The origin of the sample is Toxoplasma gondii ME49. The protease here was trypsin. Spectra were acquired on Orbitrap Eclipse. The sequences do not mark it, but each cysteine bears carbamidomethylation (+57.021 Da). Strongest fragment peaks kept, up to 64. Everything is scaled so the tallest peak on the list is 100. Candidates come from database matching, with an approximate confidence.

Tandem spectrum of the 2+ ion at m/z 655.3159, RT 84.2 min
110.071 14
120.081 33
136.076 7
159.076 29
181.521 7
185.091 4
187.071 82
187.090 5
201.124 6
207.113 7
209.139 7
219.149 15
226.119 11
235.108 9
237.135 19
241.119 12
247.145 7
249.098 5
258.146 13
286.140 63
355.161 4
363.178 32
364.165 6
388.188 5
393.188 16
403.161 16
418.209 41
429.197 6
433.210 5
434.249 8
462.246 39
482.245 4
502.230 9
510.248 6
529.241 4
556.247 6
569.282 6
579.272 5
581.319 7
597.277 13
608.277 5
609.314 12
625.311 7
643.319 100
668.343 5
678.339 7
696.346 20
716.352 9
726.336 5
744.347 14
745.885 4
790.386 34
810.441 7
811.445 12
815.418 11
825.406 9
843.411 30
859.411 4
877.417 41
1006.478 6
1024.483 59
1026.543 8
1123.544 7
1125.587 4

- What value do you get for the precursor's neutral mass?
  Evaluating 2 × (m/z − 1.00728) gives 1308.617 Da.

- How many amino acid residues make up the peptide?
  Number of residues: 11.

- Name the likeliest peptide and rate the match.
  - DAVFSFPQHVY [99%]

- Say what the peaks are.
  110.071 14 imm. H
120.081 33 imm. F
136.076 7 imm. Y
159.076 29 a2
181.521 7 n/a
185.091 4 n/a
187.071 82 b2
187.090 5 n/a
201.124 6 n/a
207.113 7 internal-FS-CO
209.139 7 internal-HV-CO
219.149 15 internal-VF-CO
226.119 11 internal-PQ
235.108 9 internal-FS
237.135 19 internal-HV
241.119 12 n/a
247.145 7 internal-VF
249.098 5 n/a
258.146 13 a3
286.140 63 b3
355.161 4 n/a
363.178 32 internal-PQH
364.165 6 n/a
388.188 5 n/a
393.188 16 n/a
403.161 16 n/a
418.209 41 y3
429.197 6 n/a
433.210 5 b4
434.249 8 n/a
462.246 39 internal-PQHV
482.245 4 n/a
502.230 9 b5-H2O
510.248 6 internal-FPQH
529.241 4 y4-NH3
556.247 6 n/a
569.282 6 n/a
579.272 5 n/a
581.319 7 n/a
597.277 13 n/a
608.277 5 n/a
609.314 12 n/a
625.311 7 n/a
643.319 100 y5
668.343 5 n/a
678.339 7 n/a
696.346 20 n/a
716.352 9 n/a
726.336 5 n/a
744.347 14 n/a
745.885 4 n/a
790.386 34 y6
810.441 7 n/a
811.445 12 n/a
815.418 11 n/a
825.406 9 n/a
843.411 30 n/a
859.411 4 y7-H2O
877.417 41 y7
1006.478 6 y8-H2O
1024.483 59 y8
1026.543 8 n/a
1123.544 7 y9
1125.587 4 n/a

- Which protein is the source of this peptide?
  40S ribosomal protein S7 (RPS7, A0A125YZ19), residues 186 to 196.